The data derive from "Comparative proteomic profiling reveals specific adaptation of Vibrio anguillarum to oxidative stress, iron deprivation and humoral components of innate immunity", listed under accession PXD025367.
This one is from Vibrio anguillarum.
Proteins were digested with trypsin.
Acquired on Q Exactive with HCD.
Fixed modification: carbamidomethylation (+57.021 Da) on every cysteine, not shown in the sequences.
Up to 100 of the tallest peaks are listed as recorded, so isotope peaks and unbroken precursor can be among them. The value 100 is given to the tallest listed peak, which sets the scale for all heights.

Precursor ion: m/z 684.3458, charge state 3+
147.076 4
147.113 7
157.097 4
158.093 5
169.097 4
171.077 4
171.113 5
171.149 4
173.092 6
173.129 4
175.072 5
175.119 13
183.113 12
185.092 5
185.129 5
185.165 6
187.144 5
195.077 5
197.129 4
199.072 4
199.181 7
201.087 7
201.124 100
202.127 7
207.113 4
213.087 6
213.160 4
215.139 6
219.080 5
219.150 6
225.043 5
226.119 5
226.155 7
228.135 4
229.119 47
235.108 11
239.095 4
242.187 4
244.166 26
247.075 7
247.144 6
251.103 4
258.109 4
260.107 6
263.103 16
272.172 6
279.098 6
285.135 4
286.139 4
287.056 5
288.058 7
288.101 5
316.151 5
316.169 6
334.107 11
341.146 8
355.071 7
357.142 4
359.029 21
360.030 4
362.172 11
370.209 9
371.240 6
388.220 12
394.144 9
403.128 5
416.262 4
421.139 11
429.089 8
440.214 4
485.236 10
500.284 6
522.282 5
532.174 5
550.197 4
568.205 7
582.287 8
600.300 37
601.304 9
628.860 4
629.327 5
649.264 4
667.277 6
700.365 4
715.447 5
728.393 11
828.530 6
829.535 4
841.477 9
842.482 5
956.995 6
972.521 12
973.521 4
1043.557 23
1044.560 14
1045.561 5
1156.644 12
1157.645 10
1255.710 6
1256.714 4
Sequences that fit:
1. VESSMDFVIAMLKPDGSPK, 0.99
Chemical formula: C90H147N21O29S2
Mass error: +2.0 ppm
Share of listed intensity explained: 64%
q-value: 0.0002
Residues whose order the peaks leave open: V1-E2, S4-F7, P14-D15, G16-S17
Matched peaks:
- y1, 147.113
- y2, 244.166
- y4, 388.220
- y6, 600.300
- y7, 728.393
- y8, 841.477
- y9, 972.521
- y10, 1043.557
- y10++, 522.282
- y11, 1156.644
- y12, 1255.710
- b2, 229.119
- b3, 316.151
- y2-H2O, 226.155
- y3-H2O++, 157.097
- y4-H2O, 370.209
- y5-H2O, 485.236
- y6-H2O, 582.287
- a2, 201.124
- int SS-CO, 147.076
- int SS, 175.072
- int SP, 185.092
- int IA, 185.129
- int VI-CO, 185.165
- int PD, 213.087
- int VI, 213.160
- int SM, 219.080
- int FV-CO, 219.150
- int DF-CO, 235.108
- int LK, 242.187
- int MD, 247.075
- int FV, 247.144
- int DF, 263.103
- int IAM, 316.169
- int SMD, 334.107
- int PDGS, 357.142
- int DFV, 362.172
- int MDF, 394.144
- int SSMD, 421.139
- a2 13C, 202.127
- y6 13C, 601.304
- y8 13C, 842.482
- y9 13C, 973.521
- y10 13C, 1044.560
- y10 13C2, 1045.561
- y11 13C, 1157.645
- y12 13C, 1256.714
Probable second peptide in the scan: AENGLESFTMGVNHFADLTAEEVPR [z=4] - y1 175.119, b2 201.087, y2 272.172, y3 371.240, y4 500.284, y5 629.327, y6 700.365